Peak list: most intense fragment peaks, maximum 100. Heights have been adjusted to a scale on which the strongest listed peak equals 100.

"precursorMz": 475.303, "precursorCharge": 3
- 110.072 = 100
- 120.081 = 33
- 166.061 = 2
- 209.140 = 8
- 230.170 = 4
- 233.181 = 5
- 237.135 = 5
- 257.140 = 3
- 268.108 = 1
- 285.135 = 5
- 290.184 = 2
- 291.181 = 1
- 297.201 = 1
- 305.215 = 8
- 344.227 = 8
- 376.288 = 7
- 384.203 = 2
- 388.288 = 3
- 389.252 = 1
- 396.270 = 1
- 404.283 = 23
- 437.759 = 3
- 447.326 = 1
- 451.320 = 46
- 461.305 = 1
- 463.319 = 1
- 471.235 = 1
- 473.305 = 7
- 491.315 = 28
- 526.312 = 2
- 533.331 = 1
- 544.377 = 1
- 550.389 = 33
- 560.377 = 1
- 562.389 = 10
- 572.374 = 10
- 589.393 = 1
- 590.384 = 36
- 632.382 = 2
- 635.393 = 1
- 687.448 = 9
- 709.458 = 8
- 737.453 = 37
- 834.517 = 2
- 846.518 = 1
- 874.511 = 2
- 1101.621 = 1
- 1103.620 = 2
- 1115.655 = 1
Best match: [TMTpro]-VSVFHVK[TMTpro] (high)
Mods: a TMTpro tag on the N-terminus and a TMTpro tag on K7; Calculated monoisotopic mass: 1422.8844 Da; Matched intensity: 92%; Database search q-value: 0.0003
Annotated peaks: immonium H at 110.072, immonium F at 120.081, internal-HV-CO at 209.140, internal-HV at 237.135, internal-FH-CO at 257.140, internal-FH at 285.135, cleaved tag at 305.215, y3²⁺ at 344.227, a1 at 376.288, internal-VFH at 384.203, b1 at 404.283, b5²⁺ at 437.759, y1 at 451.320, a2 at 463.319, internal-SVFH at 471.235, b2-H2O at 473.305, b2 at 491.315, y2 at 550.389, a3 at 562.389, b3-H2O at 572.374, b3 at 590.384, y3 at 687.448, a4 at 709.458, b4 at 737.453, y4 at 834.517, a5 at 846.518, b5 at 874.511

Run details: Source species: Homo sapiens. Sample conditions: material: cells; health: childhood B cell precursor acute lymphoblastic leukemia; extract: soluble protein after heat treatment; fraction: 57. The digestion used trypsin. Fragmentation by HCD; spectra measured on Q Exactive HF.